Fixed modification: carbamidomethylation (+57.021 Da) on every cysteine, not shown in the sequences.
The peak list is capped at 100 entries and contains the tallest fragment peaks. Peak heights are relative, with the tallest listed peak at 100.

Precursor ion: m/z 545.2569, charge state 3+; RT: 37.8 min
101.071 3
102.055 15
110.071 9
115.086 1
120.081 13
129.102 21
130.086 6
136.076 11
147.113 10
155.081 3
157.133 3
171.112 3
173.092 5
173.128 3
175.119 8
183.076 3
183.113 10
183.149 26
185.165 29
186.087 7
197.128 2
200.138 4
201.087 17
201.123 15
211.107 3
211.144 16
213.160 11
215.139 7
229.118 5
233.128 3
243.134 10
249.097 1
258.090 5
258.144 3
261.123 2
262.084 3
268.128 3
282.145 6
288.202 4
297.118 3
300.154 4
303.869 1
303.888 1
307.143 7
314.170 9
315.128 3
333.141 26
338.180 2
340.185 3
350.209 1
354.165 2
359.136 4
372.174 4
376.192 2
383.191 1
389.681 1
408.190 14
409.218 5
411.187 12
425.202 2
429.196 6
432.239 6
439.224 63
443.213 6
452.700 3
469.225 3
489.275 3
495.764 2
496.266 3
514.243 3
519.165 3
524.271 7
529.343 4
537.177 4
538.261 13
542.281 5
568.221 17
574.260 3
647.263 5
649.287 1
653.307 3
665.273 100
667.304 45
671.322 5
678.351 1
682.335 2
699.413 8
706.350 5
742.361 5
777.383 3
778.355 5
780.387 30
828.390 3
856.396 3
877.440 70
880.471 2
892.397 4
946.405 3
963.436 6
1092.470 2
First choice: EVAELEANLPCTCK
Assignment confidence: 0.99
PTMs: only the fixed ones; Theoretical neutral mass: 1632.7487 Da; Share of listed intensity explained: 40%; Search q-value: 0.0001
What each peak is:
102.055 a1
129.102 y1-H2O
130.086 y1-NH3
147.113 y1
201.123 a2
211.107 b2-H2O
229.118 b2
282.145 b3-H2O
297.118 int(EAN-H2O)
300.154 b3
307.143 y2
314.170 int(AEL)
315.128 int(EAN)
333.141 y5^2
354.165 int(ELE-H2O)
359.136 int(PCT)
372.174 int(ELE)
389.681 y6^2
408.190 y3
411.187 b4-H2O
429.196 b4
443.213 int(AELE)
519.165 int(PCTC)
524.271 b5-H2O
542.281 b5
568.221 y4
647.263 y5-H2O
653.307 b6-H2O
665.273 y5
671.322 b6
742.361 b7
778.355 y6
856.396 b8
892.397 y7
946.405 y8-NH3
963.436 y8
1092.470 y9

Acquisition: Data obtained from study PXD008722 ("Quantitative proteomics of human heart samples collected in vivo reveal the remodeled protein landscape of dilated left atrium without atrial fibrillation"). organism=Homo sapiens. Sample details: material: right atrium biopsy; clinical group: mitral valve regurgitation; fraction: 10. Proteins were cut into peptides with trypsin. Spectra from Q Exactive, fragmentation method HCD.